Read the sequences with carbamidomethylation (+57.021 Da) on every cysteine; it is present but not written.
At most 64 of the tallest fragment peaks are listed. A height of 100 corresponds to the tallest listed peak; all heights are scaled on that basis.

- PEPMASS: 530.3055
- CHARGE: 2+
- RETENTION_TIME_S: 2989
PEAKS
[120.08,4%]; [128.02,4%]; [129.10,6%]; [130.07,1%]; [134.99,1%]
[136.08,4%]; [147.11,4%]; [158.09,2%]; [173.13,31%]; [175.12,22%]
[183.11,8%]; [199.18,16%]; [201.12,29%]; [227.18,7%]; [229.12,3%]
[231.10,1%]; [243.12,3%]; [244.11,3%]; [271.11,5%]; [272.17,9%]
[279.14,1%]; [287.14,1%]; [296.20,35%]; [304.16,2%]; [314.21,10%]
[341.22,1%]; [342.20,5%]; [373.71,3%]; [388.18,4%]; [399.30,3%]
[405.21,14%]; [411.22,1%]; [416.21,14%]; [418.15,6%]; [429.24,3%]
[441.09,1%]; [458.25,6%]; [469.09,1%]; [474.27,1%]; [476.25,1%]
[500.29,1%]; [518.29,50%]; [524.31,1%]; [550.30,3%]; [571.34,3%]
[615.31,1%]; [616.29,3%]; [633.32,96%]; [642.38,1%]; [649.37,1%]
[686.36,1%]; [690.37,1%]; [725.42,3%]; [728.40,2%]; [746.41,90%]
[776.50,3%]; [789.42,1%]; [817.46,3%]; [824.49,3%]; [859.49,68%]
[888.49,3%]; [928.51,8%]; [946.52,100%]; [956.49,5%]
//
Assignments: y1-NH3 at 158.09, a2 at 173.13, y1 at 175.12, b2-H2O at 183.11, internal-LL-CO at 199.18, b2 at 201.12, internal-LL at 227.18, internal-LN[+0.9840] at 229.12, internal-TE at 231.10, y2-NH3 at 287.14, b3-H2O at 296.20, y2 at 304.16, b3 at 314.21, internal-LLN[+0.9840] at 342.20, y3-NH3 at 388.18, y3 at 405.21, internal-SLLN[+0.9840] at 429.24, y4-H2O at 500.29, y4 at 518.29, b5-H2O at 524.31, y5-H2O at 615.31, y5-NH3 at 616.29, y5 at 633.32, y6-H2O at 728.40, y6 at 746.41, y7 at 859.49, y8-H2O at 928.51, y8 at 946.52
Putative peptide: ISLLN[+0.9840]LTER
Estimated confidence: confident
Other possibilities: none in contention
Formula: C46H82N12O16 | Theoretical neutral mass: 1058.5972 Da | Error: -0.7 ppm | Intensity explained: 84% | Protein match: BRCA2 and CDKN1A-interacting protein (BCCIP, Q9P287) | Location: 128-136 | Taxon: Homo sapiens | Neutral mass: 1058.596 Da | Order not fixed by the main ion series: none

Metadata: Derived from Homo sapiens. Fragmentation mode: HCD.